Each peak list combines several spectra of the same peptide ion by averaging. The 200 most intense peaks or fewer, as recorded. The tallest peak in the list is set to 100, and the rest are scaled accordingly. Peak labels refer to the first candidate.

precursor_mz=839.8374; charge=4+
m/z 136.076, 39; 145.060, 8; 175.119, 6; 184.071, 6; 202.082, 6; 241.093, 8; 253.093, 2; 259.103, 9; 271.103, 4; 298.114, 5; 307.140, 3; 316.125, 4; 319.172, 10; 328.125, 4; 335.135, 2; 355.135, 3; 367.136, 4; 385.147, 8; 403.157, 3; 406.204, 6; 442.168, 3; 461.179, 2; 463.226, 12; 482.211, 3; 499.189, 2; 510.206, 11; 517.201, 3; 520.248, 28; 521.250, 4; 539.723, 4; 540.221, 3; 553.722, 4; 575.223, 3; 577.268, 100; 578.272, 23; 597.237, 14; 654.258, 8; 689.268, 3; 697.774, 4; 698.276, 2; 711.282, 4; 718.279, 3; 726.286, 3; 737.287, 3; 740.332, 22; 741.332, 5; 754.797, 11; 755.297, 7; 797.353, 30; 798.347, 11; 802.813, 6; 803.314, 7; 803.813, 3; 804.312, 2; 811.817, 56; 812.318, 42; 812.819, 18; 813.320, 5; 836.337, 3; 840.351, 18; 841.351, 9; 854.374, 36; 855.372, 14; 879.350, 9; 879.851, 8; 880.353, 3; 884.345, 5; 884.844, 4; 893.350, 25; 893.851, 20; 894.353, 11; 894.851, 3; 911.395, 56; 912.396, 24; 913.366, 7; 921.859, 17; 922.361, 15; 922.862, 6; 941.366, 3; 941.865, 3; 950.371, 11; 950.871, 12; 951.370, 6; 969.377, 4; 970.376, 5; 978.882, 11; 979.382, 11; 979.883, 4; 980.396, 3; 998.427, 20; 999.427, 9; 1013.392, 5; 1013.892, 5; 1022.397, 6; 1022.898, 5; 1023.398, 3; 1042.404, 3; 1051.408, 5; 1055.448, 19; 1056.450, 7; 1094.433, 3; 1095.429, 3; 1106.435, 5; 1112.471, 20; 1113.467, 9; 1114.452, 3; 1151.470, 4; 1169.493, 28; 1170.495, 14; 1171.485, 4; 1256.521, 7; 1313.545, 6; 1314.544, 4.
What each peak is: 175.119 y1+ +R, 319.172 y3+ +GS, 406.204 y4+ +S, 463.226 y5+ +G, 520.248 y6+ +G, 577.268 y7+ +G, 740.332 y8+ +Y, 797.353 y9+ +G, 854.374 y10+ +G, 911.395 y11+ +G, 998.427 y12+ +S, 1055.448 y13+ +G, 1112.471 y14+ +G, 1169.493 y15+ +G, 1256.521 y16+ +S, 1313.545 y17+ +G, 202.082 b3+ +GGS, 259.103 b4+ +G, 316.125 b5+ +G, 510.206 b7+ +GH, 597.237 b8+ +S, 654.258 b9+ +G, 711.282 b10+ +G, 969.377 b14+, 1106.435 b15+ +H, 553.722 b15++, 697.774 b19++, 726.286 b20++ +G, 754.797 b21++ +G, 811.817 b22++ +N, 893.350 b23++ +Y, 921.859 b24++ +G, 950.371 b25++ +G, 978.882 b26++ +G, 1022.397 b27++ +S, 1094.433 b29++ +GS, 1013.392 b41+++, 184.071 b3-H2O+, 241.093 b4-H2O+, 298.114 b5-H2O+, 355.135 b6-H2O+, 802.813 b22-H2O++, 884.345 b23-H2O++, 941.366 b25-H2O++, 970.376 b26-NH3++, 482.211 a7+, 145.060 internal GS, 335.135 internal GNY, 136.076 imm(Y), 521.250 y6+ M+1, 578.272 y7+ M+1, 698.276 b19++ M+1, 741.332 y8+ M+1, 755.297 b21++ M+1, 798.347 y9+ M+1, 803.314 b22-H2O++ M+1, 803.813 b22-H2O++ M+2, 804.312 b22-H2O++ M+3, 812.318 b22++ M+1, 812.819 b22++ M+2, 813.320 b22++ M+3, 855.372 y10+ M+1, 884.844 b23-H2O++ M+1, 893.851 b23++ M+1, 894.353 b23++ M+2, 894.851 b23++ M+3, 912.396 y11+ M+1, 922.361 b24++ M+1, 922.862 b24++ M+2, 941.865 b25-H2O++ M+1, 950.871 b25++ M+1, 951.370 b25++ M+2, 979.382 b26++ M+1, 979.883 b26++ M+2, 980.396 b26++ M+3, 999.427 y12+ M+1, 1022.898 b27++ M+1, 1023.398 b27++ M+2, 1056.450 y13+ M+1, 1113.467 y14+ M+1, 1170.495 y15+ M+1, 1171.485 y15+ M+2, 1314.544 y17+ M+1
Leading candidate: GGSGGGHSGGSGGGHSGGSGGNYGGGSGSGGGSGGGYGGGSGSR (very high)
Explained intensity: 89%
Protein's organism: Homo sapiens

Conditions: The material is from Homo sapiens. The spectra were recorded with HCD fragmentation.